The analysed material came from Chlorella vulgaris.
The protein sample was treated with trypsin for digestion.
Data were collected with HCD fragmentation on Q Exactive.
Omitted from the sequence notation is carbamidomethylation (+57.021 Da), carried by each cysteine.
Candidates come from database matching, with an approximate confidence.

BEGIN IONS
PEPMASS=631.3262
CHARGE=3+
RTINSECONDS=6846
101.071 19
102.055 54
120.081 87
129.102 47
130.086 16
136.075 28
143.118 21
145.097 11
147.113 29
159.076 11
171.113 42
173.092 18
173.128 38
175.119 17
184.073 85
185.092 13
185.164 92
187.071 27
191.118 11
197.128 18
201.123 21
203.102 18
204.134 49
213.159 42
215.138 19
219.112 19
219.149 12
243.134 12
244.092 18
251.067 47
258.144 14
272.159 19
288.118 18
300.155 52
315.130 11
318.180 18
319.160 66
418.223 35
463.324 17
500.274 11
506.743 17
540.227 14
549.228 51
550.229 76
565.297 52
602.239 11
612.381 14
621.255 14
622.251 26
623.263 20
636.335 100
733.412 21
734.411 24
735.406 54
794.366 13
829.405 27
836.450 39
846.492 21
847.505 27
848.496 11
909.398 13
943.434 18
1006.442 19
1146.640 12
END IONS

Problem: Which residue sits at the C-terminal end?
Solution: Lysine, i.e. K.

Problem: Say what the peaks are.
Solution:
| m/z | ion |
|---|---|
| 147.11 | y1+ +K |
| 204.13 | y2+ +G |
| 319.16 | y3+ +D |
| 565.30 | y5+ +FV |
| 636.34 | y6+ +A |
| 735.41 | y7+ +V |
| 836.45 | y8+ +T |
| 213.16 | b2+ +LV |
| 500.27 | b5+ +TAD |
| 943.43 | b9+ |
| 129.10 | y1-H2O+ |
| 130.09 | y1-NH3+ |
| 185.16 | a2+ |
| 272.16 | internal VTA |
| 288.12 | internal TAD |
| 315.13 | internal ADQ |
| 318.18 | internal VAF |
| 101.07 | Imm-Q |
| 102.06 | Imm-E |
| 120.08 | Imm-F |

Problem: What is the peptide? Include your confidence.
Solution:
1. LVTADQGEELTVAFVDGK (secure, 99%)

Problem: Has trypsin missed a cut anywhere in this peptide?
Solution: No site was missed.

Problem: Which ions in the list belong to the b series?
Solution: b2, b5 and b9.